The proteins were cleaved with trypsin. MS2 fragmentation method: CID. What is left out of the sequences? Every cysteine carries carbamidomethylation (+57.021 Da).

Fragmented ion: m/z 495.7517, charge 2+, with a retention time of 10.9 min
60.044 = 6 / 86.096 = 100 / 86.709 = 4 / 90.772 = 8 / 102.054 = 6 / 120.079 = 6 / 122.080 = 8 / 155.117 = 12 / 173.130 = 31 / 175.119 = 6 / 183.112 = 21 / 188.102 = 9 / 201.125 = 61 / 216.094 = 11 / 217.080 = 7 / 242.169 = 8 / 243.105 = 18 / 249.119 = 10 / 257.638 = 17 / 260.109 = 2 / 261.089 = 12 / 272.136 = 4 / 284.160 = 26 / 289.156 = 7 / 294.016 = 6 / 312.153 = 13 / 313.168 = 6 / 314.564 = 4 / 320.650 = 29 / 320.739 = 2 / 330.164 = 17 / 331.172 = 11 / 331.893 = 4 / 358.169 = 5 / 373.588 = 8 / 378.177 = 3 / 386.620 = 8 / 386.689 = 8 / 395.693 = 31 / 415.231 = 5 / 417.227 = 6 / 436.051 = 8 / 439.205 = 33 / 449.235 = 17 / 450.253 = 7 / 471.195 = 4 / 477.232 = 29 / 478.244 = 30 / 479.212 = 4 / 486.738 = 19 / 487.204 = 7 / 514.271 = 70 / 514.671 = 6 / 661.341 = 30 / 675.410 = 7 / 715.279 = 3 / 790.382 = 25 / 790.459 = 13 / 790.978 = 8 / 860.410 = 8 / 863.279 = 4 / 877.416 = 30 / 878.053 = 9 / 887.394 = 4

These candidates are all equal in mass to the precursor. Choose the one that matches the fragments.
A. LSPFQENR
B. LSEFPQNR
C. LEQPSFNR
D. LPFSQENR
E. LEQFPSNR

Selected: B, LSEFPQNR. Matched fragment ions of the b and y series: 7 for A, 14 for B, 4 for C, 4 for D and 4 for E.

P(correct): 99%
Peak assignments: immonium L/I = 86.10, y4 = 514.27, b2 = 201.13, y7++ = 439.21, y6++ = 395.69, a2 = 173.13, y7 = 877.42, y5 = 661.34, b4 = 477.23, y6 = 790.38, b2-H2O = 183.11, int QN = 243.11, a4 = 449.24, y4++ = 257.64, b3 = 330.16, b3-H2O = 312.15, y5++ = 331.17, y6-H2O++ = 386.69, y2 = 289.16, int SE = 217.08, immonium F = 120.08, immonium E = 102.05, y3 = 417.23, y1 = 175.12, immonium S = 60.04, y2-NH3 = 272.14